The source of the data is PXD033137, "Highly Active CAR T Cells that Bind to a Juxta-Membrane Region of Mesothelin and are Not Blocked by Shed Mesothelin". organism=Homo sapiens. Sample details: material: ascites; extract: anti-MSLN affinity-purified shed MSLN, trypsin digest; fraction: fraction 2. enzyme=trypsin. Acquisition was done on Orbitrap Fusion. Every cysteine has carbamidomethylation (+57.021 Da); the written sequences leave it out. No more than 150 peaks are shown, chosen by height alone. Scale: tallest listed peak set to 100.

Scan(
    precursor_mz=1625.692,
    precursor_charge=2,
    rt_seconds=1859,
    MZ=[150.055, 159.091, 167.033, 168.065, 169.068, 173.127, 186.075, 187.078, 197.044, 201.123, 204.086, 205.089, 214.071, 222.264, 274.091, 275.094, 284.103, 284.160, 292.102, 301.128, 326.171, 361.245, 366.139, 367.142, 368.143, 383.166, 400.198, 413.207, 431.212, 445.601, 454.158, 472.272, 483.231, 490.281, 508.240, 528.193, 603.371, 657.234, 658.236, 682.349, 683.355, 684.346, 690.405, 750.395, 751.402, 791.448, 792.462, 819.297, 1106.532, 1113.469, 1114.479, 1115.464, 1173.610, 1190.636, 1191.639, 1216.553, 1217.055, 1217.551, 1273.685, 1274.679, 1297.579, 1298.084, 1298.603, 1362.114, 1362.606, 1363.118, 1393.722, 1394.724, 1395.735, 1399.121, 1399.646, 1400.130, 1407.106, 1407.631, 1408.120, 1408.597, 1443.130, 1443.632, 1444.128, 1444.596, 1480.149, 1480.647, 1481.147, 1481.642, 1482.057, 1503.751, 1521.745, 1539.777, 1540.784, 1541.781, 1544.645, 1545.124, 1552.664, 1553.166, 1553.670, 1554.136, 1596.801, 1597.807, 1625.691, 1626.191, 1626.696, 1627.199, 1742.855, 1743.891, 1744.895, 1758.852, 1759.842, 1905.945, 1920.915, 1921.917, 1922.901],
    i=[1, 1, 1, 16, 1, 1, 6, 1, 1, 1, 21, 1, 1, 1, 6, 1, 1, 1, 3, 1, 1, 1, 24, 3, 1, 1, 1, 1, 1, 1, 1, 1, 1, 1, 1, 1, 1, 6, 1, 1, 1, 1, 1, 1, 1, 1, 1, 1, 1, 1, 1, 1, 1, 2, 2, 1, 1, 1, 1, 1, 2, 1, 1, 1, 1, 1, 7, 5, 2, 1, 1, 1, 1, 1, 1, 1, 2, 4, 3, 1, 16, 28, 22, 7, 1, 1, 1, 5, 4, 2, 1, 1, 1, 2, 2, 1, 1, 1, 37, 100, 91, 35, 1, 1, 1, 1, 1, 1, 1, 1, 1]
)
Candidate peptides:
  WN(+2059.73)VTSLETLK: highly likely, 90%
Formula: C133H216N18O74; Matched intensity: 77%; Backbone bonds with an ion: 6 of 9; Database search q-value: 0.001; Source protein: Mesothelin (MSLN, Q13421); Stretches of unproven order: W1-N2, T8-K10
Ion assignments:
159.091  imm. W
168.065  HexNAc-2H2O
169.068  HexNAc-2H2O isotope
173.127  int. VT-CO
186.075  HexNAc-H2O
187.078  HexNAc-H2O isotope
201.123  int. VT
204.086  HexNAc
205.089  HexNAc isotope
274.091  NeuAc-H2O
275.094  NeuAc-H2O isotope
284.103  b2-NH3
292.102  NeuAc
301.128  b2
361.245  y3
366.139  HexHexNAc
367.142  HexHexNAc isotope
368.143  HexHexNAc 2nd isotope
383.166  b3-NH3
400.198  b3
431.212  int. TSLE
472.272  y4-H2O
483.231  b4-H2O
490.281  y4
528.193  Hex2HexNAc
603.371  y5
657.234  HexHexNAcNeuAc
658.236  HexHexNAcNeuAc isotope
684.346  b6-NH3
690.405  y6
791.448  y7
1190.636  Y0
1191.639  Y0 isotope
1393.722  Y1
1394.724  Y1 isotope
1395.735  Y1 2nd isotope
1539.777  Y1+Fuc
1540.784  Y1+Fuc isotope
1541.781  Y1+Fuc 2nd isotope
1596.801  Y2
1597.807  Y2 isotope
1625.691  prec++
1626.191  prec++ isotope
1626.696  prec++ 2nd isotope
1627.199  prec++ 3rd isotope
1742.855  Y2+Fuc
1758.852  Y3
1759.842  Y3 isotope
1920.915  Y4
1921.917  Y4 isotope